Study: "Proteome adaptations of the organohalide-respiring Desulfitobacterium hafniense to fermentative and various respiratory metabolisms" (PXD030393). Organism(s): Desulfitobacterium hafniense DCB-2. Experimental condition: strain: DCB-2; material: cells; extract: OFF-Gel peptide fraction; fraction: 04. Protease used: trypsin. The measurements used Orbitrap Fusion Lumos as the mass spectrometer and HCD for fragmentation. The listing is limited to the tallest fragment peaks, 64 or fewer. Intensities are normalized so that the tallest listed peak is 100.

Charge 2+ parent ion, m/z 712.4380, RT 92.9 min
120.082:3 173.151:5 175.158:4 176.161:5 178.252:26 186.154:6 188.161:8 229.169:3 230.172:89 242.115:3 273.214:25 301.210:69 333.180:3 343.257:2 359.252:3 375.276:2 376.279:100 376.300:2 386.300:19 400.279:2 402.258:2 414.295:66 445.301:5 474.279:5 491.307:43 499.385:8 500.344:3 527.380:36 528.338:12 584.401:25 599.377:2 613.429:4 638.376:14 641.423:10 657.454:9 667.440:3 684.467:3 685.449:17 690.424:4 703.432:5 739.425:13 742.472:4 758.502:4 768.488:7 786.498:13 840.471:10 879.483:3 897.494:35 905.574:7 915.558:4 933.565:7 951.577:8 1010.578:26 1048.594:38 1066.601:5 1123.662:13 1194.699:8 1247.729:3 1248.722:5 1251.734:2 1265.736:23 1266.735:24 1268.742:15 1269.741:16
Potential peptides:
  [TMT6plex]-ALLGTTFN[Deamidated]K[TMT6plex]: 0.99
Calculated mass: 1422.8488 Da | Backbone bonds with an ion: 8 of 8 | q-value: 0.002 | Taxon: Desulfitobacterium hafniense | Neutral mass: 1422.861 Da | Order not shown by the fragments: none
Assignments: y1+ 376.279, y2+ 491.307, y3+ 638.376, y4+ 739.425, y5+ 840.471, y6+ 897.494, y7+ 1010.578, y8+ 1123.662, b1+ 301.210, b2+ 414.295, b3+ 527.380, b4+ 584.401, b5+ 685.449, b6+ 786.498, b7+ 933.565, b8+ 1048.594, y1-NH3+ 359.252, y2-NH3+ 474.279, y6-H2O+ 879.483, b5-H2O+ 667.440, b6-H2O+ 768.488, b7-H2O+ 915.558, a1+ 273.214, a2+ 386.300, a3+ 499.385, a5+ 657.454, a6+ 758.502, a7+ 905.574, prec-H2O++ 703.432, imm(F) 120.082, tag ion 230.172